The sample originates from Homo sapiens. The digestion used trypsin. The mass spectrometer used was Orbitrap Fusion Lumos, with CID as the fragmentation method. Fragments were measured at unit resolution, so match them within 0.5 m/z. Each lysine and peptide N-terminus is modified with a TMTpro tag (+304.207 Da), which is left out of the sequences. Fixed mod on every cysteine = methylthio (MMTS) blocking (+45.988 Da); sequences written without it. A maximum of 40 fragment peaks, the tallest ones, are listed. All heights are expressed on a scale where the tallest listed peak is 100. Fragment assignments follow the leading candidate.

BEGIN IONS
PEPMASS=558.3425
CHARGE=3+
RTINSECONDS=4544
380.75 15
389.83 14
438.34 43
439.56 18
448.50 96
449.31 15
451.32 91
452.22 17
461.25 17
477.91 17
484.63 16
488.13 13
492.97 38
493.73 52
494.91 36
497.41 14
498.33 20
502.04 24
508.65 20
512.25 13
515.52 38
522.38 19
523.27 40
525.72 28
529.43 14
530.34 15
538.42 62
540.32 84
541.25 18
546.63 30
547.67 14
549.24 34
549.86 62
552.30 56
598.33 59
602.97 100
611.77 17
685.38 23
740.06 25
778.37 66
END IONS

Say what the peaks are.
y1	451.32
y2	598.33
y3	685.38
y5^2	448.50
b5	778.37
b5^2	389.83
b6^2	438.34
b8^2	538.42
b9^2	611.77
b5-H2O^2	380.75
b8-H2O^2	529.43
b9-H2O^2	602.97
parent-H2O^3	552.30
y1+i	452.22

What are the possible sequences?
STATLPLSFK
Confidence: 99%

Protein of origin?
Muscarinic acetylcholine receptor M3 (CHRM3, P20309), residues 450 to 459.